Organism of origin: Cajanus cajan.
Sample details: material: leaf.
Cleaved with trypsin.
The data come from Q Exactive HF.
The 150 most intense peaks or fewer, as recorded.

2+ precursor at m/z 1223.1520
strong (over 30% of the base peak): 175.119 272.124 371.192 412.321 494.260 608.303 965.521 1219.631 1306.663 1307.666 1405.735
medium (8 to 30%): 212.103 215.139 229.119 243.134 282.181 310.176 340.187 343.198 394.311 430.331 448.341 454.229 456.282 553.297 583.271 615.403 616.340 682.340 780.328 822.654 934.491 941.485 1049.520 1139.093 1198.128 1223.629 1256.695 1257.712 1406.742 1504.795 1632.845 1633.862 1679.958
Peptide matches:
- VGDVIESIQVVSGLDNLVNPSYK, confident, 99%
Mods: none | Molecular formula: C108H177N27O37 | Theoretical neutral mass: 2444.2799 Da | Intensity explained: 63% | Bonds covered: 12 of 22 | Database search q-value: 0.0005 | From protein: peptidylprolyl isomerase (KK1_046615, A0A151QQR2) | Residues: 420-442 | Residues the ladder does not order: V1-D3, I5-I8, G13-L14, N16-V18, P20-S21, Y22-K23
Matched peaks:
ion	m/z
y4+	494.260
y5+	608.303
y13+	1405.735
b3+	272.124
y12+	1306.663
y11+	1219.631
b4+	371.192
y12+ iso1	1307.666
b7-H2O+	682.340
y9+	1049.520
a4+	343.198
y13+ iso1	1406.742
y14+	1504.795
y15+ iso1	1633.862
LD internal	229.119
IE internal	243.134
y8+	934.491
NP internal	212.103
y15+	1632.845
b9+	941.485
IE-CO internal	215.139
y2+	310.176